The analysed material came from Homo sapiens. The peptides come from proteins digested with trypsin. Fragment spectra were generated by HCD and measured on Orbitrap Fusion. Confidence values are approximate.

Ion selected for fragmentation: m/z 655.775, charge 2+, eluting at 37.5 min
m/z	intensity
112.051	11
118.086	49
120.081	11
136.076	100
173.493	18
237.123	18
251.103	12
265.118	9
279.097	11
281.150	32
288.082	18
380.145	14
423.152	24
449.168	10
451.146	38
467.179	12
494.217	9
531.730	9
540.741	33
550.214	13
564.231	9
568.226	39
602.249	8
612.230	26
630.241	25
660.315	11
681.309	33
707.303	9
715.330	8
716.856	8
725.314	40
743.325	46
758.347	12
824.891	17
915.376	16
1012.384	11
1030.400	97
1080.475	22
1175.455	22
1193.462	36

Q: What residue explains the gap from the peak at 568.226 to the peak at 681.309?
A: The separation is 113.083, consistent with leucine or isoleucine (L/I) at residue mass 113.084.

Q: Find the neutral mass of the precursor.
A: In daltons, 1309.535, from (m/z − 1.00728) × 2.

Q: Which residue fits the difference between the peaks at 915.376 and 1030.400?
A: Peak-to-peak difference 115.024; matches aspartate (D), residue mass 115.027.

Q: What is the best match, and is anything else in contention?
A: TYDSYLGDDYV
Chance of being right: 0.99

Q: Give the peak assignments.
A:
m/z 118.09: y1
m/z 136.08: immonium Y
m/z 237.12: a2
m/z 251.10: internal-SY
m/z 265.12: b2
m/z 279.10: internal-YD
m/z 281.15: y2
m/z 288.08: internal-GDD
m/z 380.15: b3
m/z 449.17: b4-H2O
m/z 451.15: internal-GDDY
m/z 467.18: b4
m/z 550.21: y5-H2O
m/z 568.23: y5
m/z 602.25: a5
m/z 612.23: b5-H2O
m/z 630.24: b5
m/z 681.31: y6
m/z 715.33: a6
m/z 725.31: b6-H2O
m/z 743.33: b6
m/z 915.38: b8
m/z 1012.38: b9-H2O
m/z 1030.40: b9
m/z 1175.46: b10-H2O
m/z 1193.46: b10

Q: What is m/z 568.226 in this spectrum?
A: At m/z 568.226: y5, corresponding to the last 5 residues (GDDYV), charge 1+.

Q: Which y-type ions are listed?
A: y1, y2, y5 and y6.